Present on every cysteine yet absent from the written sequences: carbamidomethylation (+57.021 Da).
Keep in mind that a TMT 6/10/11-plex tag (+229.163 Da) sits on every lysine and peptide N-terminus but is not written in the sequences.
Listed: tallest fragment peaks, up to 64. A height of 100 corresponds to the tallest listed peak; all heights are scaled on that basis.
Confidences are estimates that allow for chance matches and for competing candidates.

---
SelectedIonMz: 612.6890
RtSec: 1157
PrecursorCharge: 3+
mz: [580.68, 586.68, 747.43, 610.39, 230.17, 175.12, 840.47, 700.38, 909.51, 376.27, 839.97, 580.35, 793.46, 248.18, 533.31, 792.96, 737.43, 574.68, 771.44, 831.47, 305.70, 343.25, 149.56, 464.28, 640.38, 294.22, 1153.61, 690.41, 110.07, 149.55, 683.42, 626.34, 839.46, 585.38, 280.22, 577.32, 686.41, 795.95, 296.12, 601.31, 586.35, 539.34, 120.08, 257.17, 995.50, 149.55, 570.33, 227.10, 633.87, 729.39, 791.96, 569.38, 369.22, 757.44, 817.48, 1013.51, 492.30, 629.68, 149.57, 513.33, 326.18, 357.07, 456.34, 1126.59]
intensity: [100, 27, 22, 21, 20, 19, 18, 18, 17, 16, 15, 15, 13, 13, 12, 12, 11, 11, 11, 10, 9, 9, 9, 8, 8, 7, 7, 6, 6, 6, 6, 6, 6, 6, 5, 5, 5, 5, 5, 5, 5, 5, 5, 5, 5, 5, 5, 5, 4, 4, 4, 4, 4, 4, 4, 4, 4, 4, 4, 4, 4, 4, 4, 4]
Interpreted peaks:
| m/z | ion |
|---|---|
| 175.12 | y1 |
| 570.33 | y5 |
| 683.42 | y6 |
| 909.51 | y8 |
| 533.31 | y9++ |
| 626.34 | y11++ |
| 343.25 | b1 |
| 456.34 | b2 |
| 585.38 | b3 |
| 771.44 | b5 |
| 464.28 | b6++ |
| 577.32 | b8++ |
| 633.87 | b9++ |
| 690.41 | b10++ |
| 747.43 | b11++ |
| 795.95 | b12++ |
| 831.47 | b13++ |
| 326.18 | y3-NH3 |
| 230.17 | whole tag |
Top hit: IIEADRPEIINPAR, secure, 99%
PTMs: only the fixed ones; Protein match: THO complex subunit 2 (CTHT_0037990, G0S891); Position in protein: 1867-1880

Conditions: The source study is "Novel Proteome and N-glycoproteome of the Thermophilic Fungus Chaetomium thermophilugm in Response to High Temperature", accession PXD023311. The sample material stems from Thermochaetoides thermophila. The sample: strain: CGMCC 3.17990; material: mycelium; medium: CCM medium; time: 3 days growth; temperature: 30, 50 and 55 °C mixed in one TMT set; fraction: 17. Digest: trypsin. The instrument was Q Exactive Plus, and the fragmentation method was HCD.